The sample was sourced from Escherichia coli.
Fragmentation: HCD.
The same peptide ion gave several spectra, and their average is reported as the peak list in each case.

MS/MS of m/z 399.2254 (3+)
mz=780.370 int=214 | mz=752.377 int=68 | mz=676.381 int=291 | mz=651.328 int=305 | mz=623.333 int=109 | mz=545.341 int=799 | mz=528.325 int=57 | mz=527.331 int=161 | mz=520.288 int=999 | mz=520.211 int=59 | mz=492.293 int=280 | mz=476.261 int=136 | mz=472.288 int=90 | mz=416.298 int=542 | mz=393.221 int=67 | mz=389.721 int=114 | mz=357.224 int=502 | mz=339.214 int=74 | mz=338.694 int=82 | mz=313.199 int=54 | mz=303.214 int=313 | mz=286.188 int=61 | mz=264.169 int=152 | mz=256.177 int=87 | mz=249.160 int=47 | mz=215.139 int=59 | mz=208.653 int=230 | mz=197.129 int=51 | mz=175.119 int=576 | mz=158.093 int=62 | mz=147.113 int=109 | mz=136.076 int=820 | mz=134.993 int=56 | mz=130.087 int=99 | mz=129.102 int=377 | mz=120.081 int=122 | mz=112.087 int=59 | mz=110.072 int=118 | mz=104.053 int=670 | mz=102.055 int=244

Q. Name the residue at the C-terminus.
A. R (arginine).

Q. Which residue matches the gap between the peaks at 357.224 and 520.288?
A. Taking the difference yields 163.064, in agreement with tyrosine (Y), residue mass 163.063.

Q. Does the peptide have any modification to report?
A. The answer is no.

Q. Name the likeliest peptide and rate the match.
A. {"RVTYMELKR": 0.99}

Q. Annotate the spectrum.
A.
175.119  y1+
303.214  y2+
416.298  y3+
208.653  y3++
545.341  y4+
676.381  y5+
338.694  y5++
256.177  b2+
357.224  b3+
520.288  b4+
651.328  b5+
780.370  b6+
158.093  y1-NH3+
286.188  y2-NH3+
527.331  y4-H2O+
264.169  y4-H2O++
120.081  b2-NH3++
339.214  b3-H2O+
492.293  a4+
623.333  a5+
752.377  a6+
393.221  p-H2O+++
102.055  immonium E
104.053  immonium M
112.087  immonium R-NH3
136.076  immonium Y
528.325  y4-H2O+ isotope